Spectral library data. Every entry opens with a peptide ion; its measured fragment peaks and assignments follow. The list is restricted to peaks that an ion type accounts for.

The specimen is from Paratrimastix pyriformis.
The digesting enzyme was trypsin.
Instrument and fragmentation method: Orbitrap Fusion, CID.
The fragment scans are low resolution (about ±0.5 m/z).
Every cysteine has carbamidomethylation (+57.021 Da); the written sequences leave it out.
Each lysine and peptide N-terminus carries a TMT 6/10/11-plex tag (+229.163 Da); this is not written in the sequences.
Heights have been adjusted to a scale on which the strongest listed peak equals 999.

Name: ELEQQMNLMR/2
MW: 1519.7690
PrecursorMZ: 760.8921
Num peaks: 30
289.2 67 y2-NH3+
306.2 37 y2+
331.4 129 a1+
359.3 402 b1+
402.2 32 y3-NH3+
419.3 47 y3+
444.4 66 a2+
472.3 246 b2+
516.4 93 y4-NH3+ or y8-H2O++
533.3 100 y4+
573.4 108 a3+
601.4 685 b3+
664.3 152 y5+
711.3 46 b4-H2O+
752.2 999 parent-H2O++
792.4 132 y6+
829.6 52 a5+
857.5 404 b5+
903.4 81 y7-NH3+
920.5 567 y7+
988.6 263 b6+
1031.6 41 y8-H2O+
1049.6 318 y8+
1050.5 54 y8+ isotope
1074.6 34 a7+
1102.6 341 b7+
1103.7 35 b7+ isotope
1162.8 611 y9+
1346.9 258 b9+
1347.9 37 b9+ isotope
Conf.: firm

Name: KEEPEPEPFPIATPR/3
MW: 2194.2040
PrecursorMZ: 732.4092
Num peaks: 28
359.0 147 b2++
423.4 457 b3++
444.2 43 y4+
449.9 47 y8++
472.0 116 b4++
536.5 999 b5++
563.0 70 y10++
585.1 101 b6++
649.7 952 b7++
654.4 326 y6+
655.5 112 y6+ isotope
675.9 34 y12++
698.1 128 b8++
716.5 44 b2+
726.6 160 parent-H2O+++
762.6 32 b9-H2O++
771.7 206 b9++
801.6 40 y7+
845.6 99 b3+
846.7 57 b3+ isotope
898.5 375 y8+
912.3 38 b12++
1011.3 45 b14++
1071.6 143 b5+
1124.7 278 y10+
1297.9 64 b7+
1298.9 32 b7+ isotope
1350.9 101 y12+
Conf.: firm

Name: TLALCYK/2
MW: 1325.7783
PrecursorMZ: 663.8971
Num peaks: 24
303.3 118 a1+
331.3 440 b1+
376.4 303 y1+
416.3 117 a2+
426.3 105 b2-H2O+
444.3 523 b2+
445.4 23 b2+ isotope
487.3 83 a3+
515.3 902 b3+
516.5 51 b3+ isotope
539.3 505 y2+
540.1 35 y2+ isotope
600.5 62 a4+
628.4 669 b4+
629.5 25 b4+ isotope
654.9 772 parent-H2O++
699.4 999 y3+
760.5 107 a5+
788.4 342 b5+
812.6 936 y4+
883.6 957 y5+
923.6 51 a6+
951.6 174 b6+
996.7 684 y6+
Conf.: firm